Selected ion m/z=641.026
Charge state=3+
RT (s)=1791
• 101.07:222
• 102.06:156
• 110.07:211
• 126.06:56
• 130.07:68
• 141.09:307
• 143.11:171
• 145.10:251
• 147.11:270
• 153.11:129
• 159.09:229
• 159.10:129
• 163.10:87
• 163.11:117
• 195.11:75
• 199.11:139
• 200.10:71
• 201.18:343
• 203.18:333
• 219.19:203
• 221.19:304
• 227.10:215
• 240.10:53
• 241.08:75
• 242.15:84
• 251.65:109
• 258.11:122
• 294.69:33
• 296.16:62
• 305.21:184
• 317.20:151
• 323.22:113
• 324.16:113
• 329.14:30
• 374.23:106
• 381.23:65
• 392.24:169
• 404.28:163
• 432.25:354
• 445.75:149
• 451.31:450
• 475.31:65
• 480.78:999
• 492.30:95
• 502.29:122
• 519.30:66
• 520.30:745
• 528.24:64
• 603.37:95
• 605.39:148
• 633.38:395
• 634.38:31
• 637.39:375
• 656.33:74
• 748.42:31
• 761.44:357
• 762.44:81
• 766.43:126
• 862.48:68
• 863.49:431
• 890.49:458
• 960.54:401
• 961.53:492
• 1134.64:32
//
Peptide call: (itraq8)-SQLQEAPPEWK(itraq8)
P(correct): 0.99
Modifications: an iTRAQ 8-plex tag on the N-terminus and an iTRAQ 8-plex tag on K11
Share of listed intensity explained: 62%
Cleavages seen: 10 of 10
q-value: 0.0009
Order not shown by the fragments: none
Ion assignments: 451.31 is y1+; 637.39 is y2+; 766.43 is y3+; 863.49 is y4+; 432.25 is y4++; 960.54 is y5+; 480.78 is y5++; 392.24 is b1+; 520.30 is b2+; 633.38 is b3+; 761.44 is b4+; 890.49 is b5+; 961.53 is b6+; 748.42 is y3-H2O+; 502.29 is b2-H2O+; 492.30 is a2+; 605.39 is a3+; 195.11 is internal PP; 199.11 is internal PE-CO; 227.10 is internal PE; 240.10 is internal QE-H2O; 242.15 is internal QL; 258.11 is internal QE; 329.14 is internal QEA; 101.07 is immonium Q; 102.06 is immonium E; 159.09 is immonium W; 305.21 is tag ion

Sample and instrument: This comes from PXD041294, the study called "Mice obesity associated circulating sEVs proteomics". The sample: organism: Mus musculus; strain: C57BL/6; material: circulating small extracellular vesicles from blood; extract: ultracentrifugation-purified small extracellular vesicles, tryptic peptides; diet: control diet and high fat diet samples mixed (iTRAQ). Protease used: trypsin. Instrument: Q Exactive.